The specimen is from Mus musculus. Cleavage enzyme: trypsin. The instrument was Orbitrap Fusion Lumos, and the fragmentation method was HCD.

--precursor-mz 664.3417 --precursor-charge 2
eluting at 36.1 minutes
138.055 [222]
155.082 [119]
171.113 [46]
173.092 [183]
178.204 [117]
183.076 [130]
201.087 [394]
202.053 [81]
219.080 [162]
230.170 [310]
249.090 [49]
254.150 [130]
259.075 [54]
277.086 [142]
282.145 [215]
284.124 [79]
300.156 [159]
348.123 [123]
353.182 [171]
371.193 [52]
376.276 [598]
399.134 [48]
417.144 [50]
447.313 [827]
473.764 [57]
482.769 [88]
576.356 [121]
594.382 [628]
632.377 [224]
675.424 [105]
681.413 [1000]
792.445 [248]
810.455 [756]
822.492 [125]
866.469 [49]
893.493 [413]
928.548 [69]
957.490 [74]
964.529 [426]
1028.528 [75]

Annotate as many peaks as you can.
int AV 171.11
a2 173.09
b2-H2O 183.08
b2 201.09
int AM[+15.9949] 219.08
whole tag 230.17
int M[+15.9949]E-CO 249.09
int M[+15.9949]E-H2O 259.08
int M[+15.9949]E 277.09
b3-H2O 282.15
b3 300.16
int AM[+15.9949]E 348.12
b4-H2O 353.18
b4 371.19
y1 376.28
y2 447.31
y3 594.38
y4 681.41
y5-H2O 792.45
y5 810.46
y6-CH4SO 893.49
y6 957.49
y7-CH4SO 964.53
y7 1028.53

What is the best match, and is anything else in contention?
EAVAM[+15.9949]ESFAK[+229.1629]
Match confidence: 99%

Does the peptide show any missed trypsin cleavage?
Missed cleavages: none.

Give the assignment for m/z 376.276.
That's y1 at m/z 376.276, in other words the last residue (K), charge 1+.